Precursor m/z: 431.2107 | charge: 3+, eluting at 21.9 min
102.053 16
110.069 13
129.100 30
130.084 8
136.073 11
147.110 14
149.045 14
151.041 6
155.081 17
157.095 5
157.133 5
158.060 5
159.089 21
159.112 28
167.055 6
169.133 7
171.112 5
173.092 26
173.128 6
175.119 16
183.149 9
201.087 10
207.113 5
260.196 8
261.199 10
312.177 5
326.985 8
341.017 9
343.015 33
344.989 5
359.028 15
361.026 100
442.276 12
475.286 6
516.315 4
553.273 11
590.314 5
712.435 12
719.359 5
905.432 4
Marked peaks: {"y1 +K": 147.11, "y4 +AKE": 475.29, "y5 +D": 590.31, "y6 +E": 719.36, "y7 +W": 905.43, "b2 +AE": 201.09, "y1-NH3": 130.08, "a2": 173.09, "imm E": 102.05, "imm W": 159.09}
Possible sequences: {"AESVWEDAKEK": "99%"}
Modified residues: none
Bonds covered: 6 of 10
Protein match: Metal-dependent carboxypeptidase (BG04_3741, A0A0B6ASM7)
Location: 117-127
Taxon: Priestia megaterium

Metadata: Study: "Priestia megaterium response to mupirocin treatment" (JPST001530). Sample organism: Priestia megaterium NBRC 15308 = ATCC 14581. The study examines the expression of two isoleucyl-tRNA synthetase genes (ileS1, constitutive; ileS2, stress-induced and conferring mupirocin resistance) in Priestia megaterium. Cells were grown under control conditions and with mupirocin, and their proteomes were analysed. Conditions of this sample: strain: NBRC 15308 (ATCC 14581). Protein digestion was performed with trypsin. Run on Q Exactive.